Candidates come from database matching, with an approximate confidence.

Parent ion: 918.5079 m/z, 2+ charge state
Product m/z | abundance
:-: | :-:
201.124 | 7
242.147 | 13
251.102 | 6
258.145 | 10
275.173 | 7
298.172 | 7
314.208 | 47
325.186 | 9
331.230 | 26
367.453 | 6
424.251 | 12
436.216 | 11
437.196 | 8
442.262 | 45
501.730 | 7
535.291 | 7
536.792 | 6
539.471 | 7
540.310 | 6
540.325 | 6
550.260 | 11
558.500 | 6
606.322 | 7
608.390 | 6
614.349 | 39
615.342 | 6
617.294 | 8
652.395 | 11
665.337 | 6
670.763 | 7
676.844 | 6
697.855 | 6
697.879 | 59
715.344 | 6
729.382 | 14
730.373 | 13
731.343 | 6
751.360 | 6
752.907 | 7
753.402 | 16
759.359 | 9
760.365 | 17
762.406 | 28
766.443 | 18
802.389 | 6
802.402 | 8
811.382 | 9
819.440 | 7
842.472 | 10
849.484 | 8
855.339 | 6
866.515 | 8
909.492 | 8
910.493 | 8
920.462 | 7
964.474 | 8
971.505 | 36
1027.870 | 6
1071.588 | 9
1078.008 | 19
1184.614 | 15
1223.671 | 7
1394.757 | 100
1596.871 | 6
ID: no reliable match
Measured neutral mass: 1835.001 Da

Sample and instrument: Material from Homo sapiens was analysed. The sample: strain: FreeStyle 293-F; material: cells; treatment: GIP (1-42); dose: 1 µM; time: 10 min. Cleavage enzyme: trypsin.